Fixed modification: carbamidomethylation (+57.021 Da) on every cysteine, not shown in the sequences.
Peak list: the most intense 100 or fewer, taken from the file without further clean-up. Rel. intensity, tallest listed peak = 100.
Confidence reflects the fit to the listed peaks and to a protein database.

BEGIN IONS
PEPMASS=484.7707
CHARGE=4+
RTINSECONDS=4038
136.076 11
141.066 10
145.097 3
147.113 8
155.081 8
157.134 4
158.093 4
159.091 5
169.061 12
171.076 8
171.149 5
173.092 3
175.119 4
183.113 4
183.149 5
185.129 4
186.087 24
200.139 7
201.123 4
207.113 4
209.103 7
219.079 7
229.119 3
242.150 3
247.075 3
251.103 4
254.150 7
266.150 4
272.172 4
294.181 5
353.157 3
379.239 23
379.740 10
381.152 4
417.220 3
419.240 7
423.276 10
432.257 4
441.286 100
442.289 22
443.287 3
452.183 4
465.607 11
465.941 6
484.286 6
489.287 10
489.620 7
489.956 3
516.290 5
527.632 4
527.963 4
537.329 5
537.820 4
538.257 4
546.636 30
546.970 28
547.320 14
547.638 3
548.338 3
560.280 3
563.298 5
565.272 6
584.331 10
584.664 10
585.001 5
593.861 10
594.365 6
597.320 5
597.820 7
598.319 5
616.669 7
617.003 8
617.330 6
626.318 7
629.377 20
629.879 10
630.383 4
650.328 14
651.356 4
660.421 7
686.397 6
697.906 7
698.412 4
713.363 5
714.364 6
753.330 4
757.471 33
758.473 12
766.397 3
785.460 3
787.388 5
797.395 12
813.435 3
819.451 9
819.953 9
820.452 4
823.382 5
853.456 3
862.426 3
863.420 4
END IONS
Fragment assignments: {"757.471": "y6", "546.636": "y15 3+", "546.970": "y15 3+ isotope", "186.087": "b2", "379.239": "y6 2+", "629.377": "y11 2+", "758.473": "y6 isotope", "169.061": "b2-NH3", "465.607": "y12 3+", "629.879": "y11 2+ isotope", "584.664": "y16 3+ isotope", "379.740": "y6 2+ isotope", "593.861": "y10 2+", "489.287": "y13 3+", "584.331": "y16 3+", "819.953": "y15 2+ isotope", "819.451": "y15 2+", "419.240": "y3", "660.421": "y5", "489.620": "y13 3+ isotope", "697.906": "y12 2+", "594.365": "y10 2+ isotope", "465.941": "y12 3+ isotope", "585.001": "y16 3+ 2nd isotope", "175.119": "y1", "698.412": "y12 2+ isotope", "820.452": "y15 2+ 2nd isotope", "381.152": "int GDAH", "527.632": "y14 3+", "527.963": "y14 3+ isotope", "630.383": "y11 2+ 2nd isotope", "272.172": "y2", "158.093": "a2", "242.150": "int ALG", "443.287": "y7 2+", "489.956": "y13 3+ 2nd isotope"}
Sequences that fit:
1) ANIGDAHALGMKPLKFPR (firm, 99%)
Elemental formula: C87H142N26O22S
Theoretical neutral mass: 1935.0513 Da
Precursor error: +1.2 ppm
Cleavages seen: 13 of 17
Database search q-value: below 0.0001
Taxon: Nematostella vectensis
Stretches of unproven order: A1-N2, L9-M11, L14-K15

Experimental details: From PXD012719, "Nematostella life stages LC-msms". The sample material stems from Nematostella vectensis. Proteins were proteolysed with trypsin. MS2 spectra: HCD, acquired on Q Exactive.